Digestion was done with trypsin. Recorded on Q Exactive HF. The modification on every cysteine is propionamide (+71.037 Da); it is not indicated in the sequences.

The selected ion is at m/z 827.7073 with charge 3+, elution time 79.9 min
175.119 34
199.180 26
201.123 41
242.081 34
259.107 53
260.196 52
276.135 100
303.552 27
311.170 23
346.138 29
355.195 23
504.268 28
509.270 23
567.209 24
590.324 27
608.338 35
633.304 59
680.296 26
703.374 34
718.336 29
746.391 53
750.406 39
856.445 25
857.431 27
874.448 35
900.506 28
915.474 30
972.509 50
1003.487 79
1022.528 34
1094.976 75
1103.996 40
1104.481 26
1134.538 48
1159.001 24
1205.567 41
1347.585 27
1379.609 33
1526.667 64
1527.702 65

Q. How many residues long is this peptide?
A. Residue count: 20.

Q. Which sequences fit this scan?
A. FQQDDAHIFCAMEQIEDEIK [0.99]

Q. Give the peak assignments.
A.
260.196 y2
504.268 y4
633.304 y5
746.391 y6
874.448 y7
1003.487 y8
1134.538 y9
1205.567 y10
1379.609 y11
1526.667 y12
276.135 b2
1347.585 b11
856.445 y7-H2O
857.431 y7-NH3
1094.976 y18-NH3²⁺
259.107 b2-NH3
1159.001 b19-H2O²⁺